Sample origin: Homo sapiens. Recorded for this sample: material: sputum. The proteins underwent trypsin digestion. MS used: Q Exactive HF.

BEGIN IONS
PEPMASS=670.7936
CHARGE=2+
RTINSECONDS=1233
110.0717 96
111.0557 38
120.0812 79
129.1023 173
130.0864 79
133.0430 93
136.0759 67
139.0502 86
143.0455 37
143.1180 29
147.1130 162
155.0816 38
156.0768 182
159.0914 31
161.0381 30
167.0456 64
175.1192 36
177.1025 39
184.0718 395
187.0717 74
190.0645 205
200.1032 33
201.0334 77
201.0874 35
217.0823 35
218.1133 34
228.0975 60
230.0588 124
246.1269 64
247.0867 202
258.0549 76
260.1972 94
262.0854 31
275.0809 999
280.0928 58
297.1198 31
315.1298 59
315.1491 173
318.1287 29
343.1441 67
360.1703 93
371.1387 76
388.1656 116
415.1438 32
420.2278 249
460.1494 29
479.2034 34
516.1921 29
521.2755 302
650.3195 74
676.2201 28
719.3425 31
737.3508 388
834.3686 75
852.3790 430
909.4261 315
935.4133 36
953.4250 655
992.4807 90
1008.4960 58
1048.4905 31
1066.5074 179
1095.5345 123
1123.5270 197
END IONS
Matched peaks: y1 = 147.1130 | y2 = 260.1972 | y3 = 420.2278 | y4 = 521.2755 | y5 = 650.3195 | y6 = 737.3508 | y7 = 852.3790 | y8 = 953.4250 | y9 = 1066.5074 | y10 = 1123.5270 | b2 = 275.0809 | b3 = 388.1656 | y1-H2O = 129.1023 | y1-NH3 = 130.0864 | y6-H2O = 719.3425 | y7-H2O = 834.3686 | y8-H2O = 935.4133 | y9-H2O = 1048.4905 | a1 = 190.0645 | a2 = 247.0867 | a3 = 360.1703 | internal TD = 217.0823 | internal TC[Carbamidomethyl] = 262.0854 | internal SET = 318.1287 | Imm-C(cam) = 133.0430
Sequence: [Carbamidomethyl]-C[Carbamidomethyl]GLTDSETC[Carbamidomethyl]LK [likely, 75%]
Observed mass: 1339.573 Da